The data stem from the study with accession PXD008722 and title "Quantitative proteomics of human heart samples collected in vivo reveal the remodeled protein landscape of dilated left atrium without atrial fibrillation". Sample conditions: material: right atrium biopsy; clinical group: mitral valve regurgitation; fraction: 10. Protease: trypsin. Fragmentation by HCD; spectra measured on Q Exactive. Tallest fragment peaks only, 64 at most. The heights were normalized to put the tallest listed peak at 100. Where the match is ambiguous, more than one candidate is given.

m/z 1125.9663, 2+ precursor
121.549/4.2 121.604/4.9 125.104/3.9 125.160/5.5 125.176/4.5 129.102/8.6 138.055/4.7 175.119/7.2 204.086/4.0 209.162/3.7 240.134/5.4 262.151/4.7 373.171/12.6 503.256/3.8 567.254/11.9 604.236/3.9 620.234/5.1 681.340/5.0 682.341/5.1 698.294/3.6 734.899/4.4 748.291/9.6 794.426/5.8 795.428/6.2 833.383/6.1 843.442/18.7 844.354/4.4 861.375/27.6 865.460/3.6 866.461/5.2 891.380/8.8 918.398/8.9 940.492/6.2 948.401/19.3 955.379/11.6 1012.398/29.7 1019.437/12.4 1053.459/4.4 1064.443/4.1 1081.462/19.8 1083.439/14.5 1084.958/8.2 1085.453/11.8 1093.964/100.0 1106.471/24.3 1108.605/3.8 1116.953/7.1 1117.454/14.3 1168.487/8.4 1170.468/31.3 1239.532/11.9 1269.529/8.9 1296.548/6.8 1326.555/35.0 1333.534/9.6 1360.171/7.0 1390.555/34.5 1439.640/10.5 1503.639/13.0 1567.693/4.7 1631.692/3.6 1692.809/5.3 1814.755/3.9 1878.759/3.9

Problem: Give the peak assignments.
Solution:
175.119,y1+
262.151,y2+
567.254,y5+
698.294,y6+
955.379,y8+
1012.398,y9+
1083.439,y10+
1170.468,y11+
1333.534,y12+
1390.555,y13+
1503.639,y14+
1631.692,y15+
1878.759,y17+
373.171,b3+
620.234,b5+
748.291,b6+
861.375,b7+
918.398,b8+
1081.462,b9+
1168.487,b10+
1239.532,b11+
1296.548,b12+
503.256,y5-CH4SO+
891.380,y8-CH4SO+
948.401,y9-CH4SO+
1019.437,y10-CH4SO+
1106.471,y11-CH4SO+
1269.529,y12-CH4SO+
1326.555,y13-CH4SO+
1439.640,y14-CH4SO+
1567.693,y15-CH4SO+
1814.755,y17-CH4SO+
240.134,b2-H2O+
844.354,b7-NH3+
1064.443,b9-NH3+
833.383,a7+
1053.459,a9+
1093.964,precursor-CH4SO++
1116.953,precursor-H2O++
1117.454,precursor-NH3++

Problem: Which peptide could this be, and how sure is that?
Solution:
* KEDSC[Carbamidomethyl]QLGYSAGPC[Carbamidomethyl]MGM[Oxidation]TSR - good, 95%

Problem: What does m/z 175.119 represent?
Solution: That peak, m/z 175.119, is y1+: the last residue (R), charge 1+.

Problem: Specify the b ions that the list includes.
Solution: b3, b5, b6, b7, b8, b9, b10, b11 and b12.

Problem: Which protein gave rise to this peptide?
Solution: Protein AMBP (AMBP, P02760), residues 227 to 246.

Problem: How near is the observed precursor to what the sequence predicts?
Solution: Calc. m/z 1125.9660, error +0.3 ppm.